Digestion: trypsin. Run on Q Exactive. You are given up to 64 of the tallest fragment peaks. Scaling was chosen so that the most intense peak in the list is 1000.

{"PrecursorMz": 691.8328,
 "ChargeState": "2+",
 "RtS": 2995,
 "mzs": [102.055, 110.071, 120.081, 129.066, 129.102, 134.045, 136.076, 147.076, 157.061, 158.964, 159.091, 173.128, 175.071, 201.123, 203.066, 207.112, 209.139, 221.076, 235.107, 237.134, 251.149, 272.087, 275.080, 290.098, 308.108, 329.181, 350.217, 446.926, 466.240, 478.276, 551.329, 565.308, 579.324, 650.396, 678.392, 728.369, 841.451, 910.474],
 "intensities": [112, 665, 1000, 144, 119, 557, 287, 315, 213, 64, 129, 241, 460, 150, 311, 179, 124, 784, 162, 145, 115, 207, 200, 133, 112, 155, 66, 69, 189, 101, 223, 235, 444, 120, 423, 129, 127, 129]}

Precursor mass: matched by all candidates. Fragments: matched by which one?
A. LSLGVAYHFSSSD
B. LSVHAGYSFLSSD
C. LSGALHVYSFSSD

The answer is C. How many b and y ions match? 5 for A, 6 for B and 8 for C.

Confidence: 0.98
Annotated peaks: 134.045 y1, 221.076 y2, 308.108 y3, 201.123 b2, 329.181 b4, 579.324 b6, 678.392 b7, 841.451 b8, 203.066 y2-H2O, 290.098 y3-H2O, 910.474 b9-H2O, 173.128 a2, 551.329 a6, 650.396 a7, 129.066 internal-GA, 147.076 internal-SS-CO, 157.061 internal-SS-H2O, 175.071 internal-SS, 207.112 internal-SF-CO, 209.139 internal-HV-CO, 235.107 internal-SF, 237.134 internal-HV, 251.149 internal-LH, 350.217 internal-LHV, 110.071 imm H, 120.081 imm F, 136.076 imm Y